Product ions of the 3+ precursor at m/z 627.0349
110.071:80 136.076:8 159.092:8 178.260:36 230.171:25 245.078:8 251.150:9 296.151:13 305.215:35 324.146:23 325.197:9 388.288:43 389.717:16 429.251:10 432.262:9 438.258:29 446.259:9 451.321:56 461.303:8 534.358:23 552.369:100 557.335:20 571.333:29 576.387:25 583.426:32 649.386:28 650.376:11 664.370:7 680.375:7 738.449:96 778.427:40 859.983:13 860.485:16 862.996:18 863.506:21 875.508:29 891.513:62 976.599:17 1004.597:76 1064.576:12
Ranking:
1) TK(+304.21)DELLHWTK(+304.21) (99%)
Modified residues: a TMTpro tag on K2 and a TMTpro tag on K10 | Calculated mass: 1878.0860 Da | Source protein: Titin (Ttn, A2ASS6) | Taxon: Mus musculus
Fragment ions: 110.07 is imm H, 159.09 is imm W, 245.08 is DE internal, 251.15 is LH internal, 296.15 is HW-CO internal, 305.22 is tag ion, 324.15 is HW internal, 325.20 is b3^2, 389.72 is b4^2, 429.25 is y4-H2O^2, 438.26 is y4^2, 446.26 is b5^2, 451.32 is y1, 534.36 is b2, 552.37 is y2, 571.33 is b7^2, 649.39 is b3, 664.37 is b8^2, 738.45 is y3, 778.43 is b4, 875.51 is y4, 891.51 is b5, 976.60 is a6, 1004.60 is b6

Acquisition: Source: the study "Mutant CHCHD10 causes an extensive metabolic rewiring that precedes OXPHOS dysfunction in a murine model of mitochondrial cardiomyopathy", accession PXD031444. Sample species: Mus musculus. Conditions of this sample: material: heart. Cleaved with trypsin. Spectra were acquired by HCD fragmentation; the instrument was Orbitrap Fusion Lumos.